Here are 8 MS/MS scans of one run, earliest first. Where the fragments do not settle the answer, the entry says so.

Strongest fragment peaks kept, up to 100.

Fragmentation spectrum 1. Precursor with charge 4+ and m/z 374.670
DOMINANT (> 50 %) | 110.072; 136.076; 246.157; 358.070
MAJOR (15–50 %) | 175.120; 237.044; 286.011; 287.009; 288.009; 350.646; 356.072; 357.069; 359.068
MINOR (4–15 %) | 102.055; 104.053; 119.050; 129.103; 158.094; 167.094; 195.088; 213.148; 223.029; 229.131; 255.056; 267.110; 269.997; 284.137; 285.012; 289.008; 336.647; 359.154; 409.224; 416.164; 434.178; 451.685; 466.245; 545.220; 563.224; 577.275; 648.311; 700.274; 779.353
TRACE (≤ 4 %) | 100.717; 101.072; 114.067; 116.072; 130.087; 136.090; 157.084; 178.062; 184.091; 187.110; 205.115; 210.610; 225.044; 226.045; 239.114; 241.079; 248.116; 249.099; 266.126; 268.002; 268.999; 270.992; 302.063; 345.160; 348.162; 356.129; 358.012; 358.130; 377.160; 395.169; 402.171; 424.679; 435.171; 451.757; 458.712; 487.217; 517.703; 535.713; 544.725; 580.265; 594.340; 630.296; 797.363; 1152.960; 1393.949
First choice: HEQGAGHMAE(-h2o)GYAR (high)
Ions assigned:
101.072 imm. Q
102.055 imm. E
104.053 imm. M
110.072 imm. H
136.076 imm. Y
158.094 y1-NH3+
167.094 int(GH-CO)
175.120 y1+
195.088 int(GH)
205.115 y3++
229.131 y2-NH3+
239.114 a2+
246.157 y2+
249.099 b2-H2O+
266.126 int(AGH)
267.110 b2+
350.646 b7-NH3++
359.154 b7++
377.160 b3-H2O+
395.169 b3+
409.224 y3+
416.164 b8-NH3++
424.679 b8++
434.178 b4-H2O+
435.171 b4-NH3+
451.685 b9-NH3++
458.712 y8++
466.245 y4+
487.217 y9++
535.713 b11-NH3++
563.224 b6-NH3+
577.275 y5+
630.296 y6-H2O+
648.311 y6+
700.274 b7-NH3+
779.353 y7+

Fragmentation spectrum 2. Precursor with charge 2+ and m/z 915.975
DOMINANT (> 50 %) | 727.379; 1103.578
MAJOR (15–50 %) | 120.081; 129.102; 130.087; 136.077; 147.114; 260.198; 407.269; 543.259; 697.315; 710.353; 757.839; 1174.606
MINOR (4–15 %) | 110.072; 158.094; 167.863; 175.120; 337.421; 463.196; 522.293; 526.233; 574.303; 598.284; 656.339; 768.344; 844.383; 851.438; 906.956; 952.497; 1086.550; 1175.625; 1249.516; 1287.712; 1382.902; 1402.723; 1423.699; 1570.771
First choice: KANNDLAPQENLDFIK as its M+1 isotope (very high)
Ions assigned:
120.081 imm. F
129.102 y1-H2O+
130.087 y1-NH3+
147.114 y1+
260.198 y2+
407.269 y3+
522.293 y4+
526.233 b5-NH3+
543.259 b5+
598.284 b11++
656.339 b6+
710.353 b7-NH3+
727.379 b7+
851.438 y15++
906.956 precursor-NH3++
952.497 b9+
1086.550 y9-NH3+
1103.578 y9+
1174.606 y10+
1287.712 y11+
1402.723 y12+
1423.699 b13+
1570.771 b14+

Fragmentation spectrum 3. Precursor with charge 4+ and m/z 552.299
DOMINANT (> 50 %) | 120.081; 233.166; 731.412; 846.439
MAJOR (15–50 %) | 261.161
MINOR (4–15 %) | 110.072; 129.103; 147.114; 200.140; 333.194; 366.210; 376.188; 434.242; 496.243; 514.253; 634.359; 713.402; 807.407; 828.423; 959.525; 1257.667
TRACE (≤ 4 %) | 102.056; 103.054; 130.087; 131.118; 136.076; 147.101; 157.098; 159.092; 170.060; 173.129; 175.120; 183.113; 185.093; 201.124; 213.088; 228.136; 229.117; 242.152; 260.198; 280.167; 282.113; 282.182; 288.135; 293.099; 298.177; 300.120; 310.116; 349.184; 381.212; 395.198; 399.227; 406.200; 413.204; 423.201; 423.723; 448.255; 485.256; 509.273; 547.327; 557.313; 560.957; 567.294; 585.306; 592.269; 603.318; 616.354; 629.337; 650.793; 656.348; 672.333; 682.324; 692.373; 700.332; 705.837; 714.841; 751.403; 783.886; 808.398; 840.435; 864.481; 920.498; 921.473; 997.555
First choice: NLVSLIN(deam)GHPYLEVAHVSSR (high)
Ions assigned:
102.056 imm. E
110.072 imm. H
136.076 imm. Y
175.120 y1+
200.140 a2+
228.136 b2+
349.184 y3+
448.255 y4+
585.306 y5+
629.337 y11++
656.348 y6+
783.886 y14++
840.435 y15++
920.498 b17-H2O++
997.555 y9+
1257.667 y11+

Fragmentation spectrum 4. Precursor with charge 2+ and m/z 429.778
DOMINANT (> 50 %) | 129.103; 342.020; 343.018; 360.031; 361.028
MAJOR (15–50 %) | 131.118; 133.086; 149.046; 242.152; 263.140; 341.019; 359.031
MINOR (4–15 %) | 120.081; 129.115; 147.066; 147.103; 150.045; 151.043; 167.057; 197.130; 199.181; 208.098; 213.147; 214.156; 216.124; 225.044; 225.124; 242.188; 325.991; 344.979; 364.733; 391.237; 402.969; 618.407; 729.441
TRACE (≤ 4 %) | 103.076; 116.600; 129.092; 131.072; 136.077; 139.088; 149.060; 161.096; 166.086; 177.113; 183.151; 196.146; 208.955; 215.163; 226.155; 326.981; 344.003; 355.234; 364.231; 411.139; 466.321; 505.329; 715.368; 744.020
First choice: unidentified

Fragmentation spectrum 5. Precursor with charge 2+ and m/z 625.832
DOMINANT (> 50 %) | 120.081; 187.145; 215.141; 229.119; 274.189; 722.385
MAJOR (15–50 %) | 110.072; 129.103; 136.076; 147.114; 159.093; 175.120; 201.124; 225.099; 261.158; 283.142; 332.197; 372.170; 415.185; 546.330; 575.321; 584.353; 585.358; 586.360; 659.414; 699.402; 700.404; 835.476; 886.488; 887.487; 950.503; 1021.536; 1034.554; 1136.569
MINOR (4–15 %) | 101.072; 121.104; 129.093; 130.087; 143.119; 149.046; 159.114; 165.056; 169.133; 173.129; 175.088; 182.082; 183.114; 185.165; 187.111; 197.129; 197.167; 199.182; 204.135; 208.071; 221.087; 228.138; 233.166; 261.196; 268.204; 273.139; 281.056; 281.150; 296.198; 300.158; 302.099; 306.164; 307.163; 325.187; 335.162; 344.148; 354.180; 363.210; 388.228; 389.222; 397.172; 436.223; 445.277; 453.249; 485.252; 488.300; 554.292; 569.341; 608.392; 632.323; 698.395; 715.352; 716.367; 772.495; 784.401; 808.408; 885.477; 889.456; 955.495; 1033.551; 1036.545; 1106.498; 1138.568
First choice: LDADIFSVDVR as its M+1 isotope (very high)
Ions assigned:
120.081 imm. F
175.120 y1+
201.124 a2+
229.119 b2+
274.189 y2+
300.158 b3+
302.099 int(DAD)
389.222 y3+
397.172 b4-H2O+
415.185 b4+
575.321 y5+
722.385 y6+
835.476 y7+
950.503 y8+
1021.536 y9+
1136.569 y10+

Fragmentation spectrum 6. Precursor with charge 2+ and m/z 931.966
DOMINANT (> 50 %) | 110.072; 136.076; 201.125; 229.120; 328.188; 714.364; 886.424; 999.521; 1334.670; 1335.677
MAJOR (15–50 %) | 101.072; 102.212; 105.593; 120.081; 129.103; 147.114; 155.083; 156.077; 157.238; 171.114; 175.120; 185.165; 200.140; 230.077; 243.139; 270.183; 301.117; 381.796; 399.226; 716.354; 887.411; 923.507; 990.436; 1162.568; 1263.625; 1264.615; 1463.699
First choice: DIVAEATYLGDHTMAVR as its M+1 isotope (very high)
Ions assigned:
110.072 imm. H
136.076 imm. Y
171.114 int(VA)
175.120 y1+
201.125 a2+
229.120 b2+
328.188 b3+
399.226 b4+
714.364 y6+
886.424 y8+
999.521 y9+
1162.568 y10+
1263.625 y11+
1334.670 y12+
1335.677 y12+ 13C
1463.699 y13+

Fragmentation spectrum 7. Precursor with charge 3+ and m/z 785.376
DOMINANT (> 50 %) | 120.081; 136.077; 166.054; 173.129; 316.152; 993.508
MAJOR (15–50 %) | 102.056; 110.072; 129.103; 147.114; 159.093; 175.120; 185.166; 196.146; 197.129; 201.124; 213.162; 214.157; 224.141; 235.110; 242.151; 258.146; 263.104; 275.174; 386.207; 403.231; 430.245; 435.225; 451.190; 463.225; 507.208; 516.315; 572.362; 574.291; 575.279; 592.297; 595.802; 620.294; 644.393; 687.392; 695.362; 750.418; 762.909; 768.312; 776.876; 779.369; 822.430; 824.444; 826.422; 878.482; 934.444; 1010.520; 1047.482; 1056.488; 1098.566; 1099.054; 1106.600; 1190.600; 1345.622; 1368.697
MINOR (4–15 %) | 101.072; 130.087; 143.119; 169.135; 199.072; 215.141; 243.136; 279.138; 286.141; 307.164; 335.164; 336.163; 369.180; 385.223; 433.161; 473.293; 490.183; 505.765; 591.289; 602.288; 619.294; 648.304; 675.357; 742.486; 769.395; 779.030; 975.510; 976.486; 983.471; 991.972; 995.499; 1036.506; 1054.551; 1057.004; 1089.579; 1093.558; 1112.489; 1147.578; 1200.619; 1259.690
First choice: QLEDSEDFLEHWHDVAGGIR as its M+1 isotope (high)
Ions assigned:
101.072 a1+
102.056 imm. E
110.072 imm. H
120.081 imm. F
159.093 imm. W
175.120 y1+
214.157 a2+
224.141 b2-H2O+
242.151 b2+
286.141 int(DVA)
385.223 y4-NH3+
473.293 y5+
505.765 y9++
572.362 y6+
574.291 y10++
687.392 y7+
695.362 y12++
779.030 precursor-H2O+++
779.369 precursor-NH3+++
824.444 y8+
826.422 y14++
934.444 y16++
991.972 y17++
993.508 y9-NH3+
1010.520 y9+
1047.482 y18-H2O++
1056.488 y18++
1147.578 y10+

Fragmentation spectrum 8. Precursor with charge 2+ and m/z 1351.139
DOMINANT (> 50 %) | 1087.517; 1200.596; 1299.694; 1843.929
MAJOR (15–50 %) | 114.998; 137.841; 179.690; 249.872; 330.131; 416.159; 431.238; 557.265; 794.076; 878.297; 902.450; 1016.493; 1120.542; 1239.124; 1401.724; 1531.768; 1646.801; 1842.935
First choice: EAEINWDPVDMTVLANEQVDAQGR as its M+1 isotope (high)
Ions assigned:
330.131 b3+
416.159 int(NWD)
431.238 y4+
557.265 b5+
902.450 y8+
1016.493 y9+
1087.517 y10+
1120.542 y20-H2O++
1200.596 y11+
1299.694 y12+
1531.768 y14+
1646.801 y15+
1842.935 y17+
1843.929 y17+ 13C

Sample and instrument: The sample was taken from Saccharomyces cerevisiae. Recorded for this sample: material: mitochondria; genotype: fmp40 deletion; method: Orbitrap Exploris 480, DDA positive mode. The protein sample was treated with trypsin for digestion. Precursor fragmentation: HCD.